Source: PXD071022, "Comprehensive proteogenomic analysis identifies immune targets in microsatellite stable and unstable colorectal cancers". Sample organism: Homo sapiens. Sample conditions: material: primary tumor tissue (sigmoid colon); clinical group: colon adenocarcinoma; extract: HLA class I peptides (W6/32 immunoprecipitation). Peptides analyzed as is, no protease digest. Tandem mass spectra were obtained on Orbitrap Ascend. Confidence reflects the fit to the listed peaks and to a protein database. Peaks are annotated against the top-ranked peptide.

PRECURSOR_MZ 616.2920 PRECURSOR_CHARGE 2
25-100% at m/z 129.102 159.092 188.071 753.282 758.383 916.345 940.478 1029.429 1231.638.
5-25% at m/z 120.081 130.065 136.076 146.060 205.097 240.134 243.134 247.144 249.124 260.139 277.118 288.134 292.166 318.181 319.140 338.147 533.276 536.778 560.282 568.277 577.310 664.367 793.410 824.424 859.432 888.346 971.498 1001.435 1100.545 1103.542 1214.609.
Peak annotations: immonium Y 136.076, immonium W 159.092, y2 319.140, y4 560.282, y6 758.383, y7 859.432
Ranking:
1. GEWTPTLQHY | 0.90
Modifications: none; Calculated monoisotopic mass: 1230.5669 Da; Precursor mass error: +2.0 ppm; Intensity explained: 19%; Protein match: G2/mitotic-specific cyclin-B1 (CCNB1, P14635); Protein positions: 359-368; Taxon: Homo sapiens; Measured neutral mass: 1230.569 Da
Probable second peptide in the scan: KYFEKQFEL, charge 2, m/z 616.32; its peaks: b2 292.166, b4 568.277, y5 664.367, y6 793.410, b6 824.424, y7 940.478, b7 971.498, b8 1100.545, y8 1103.542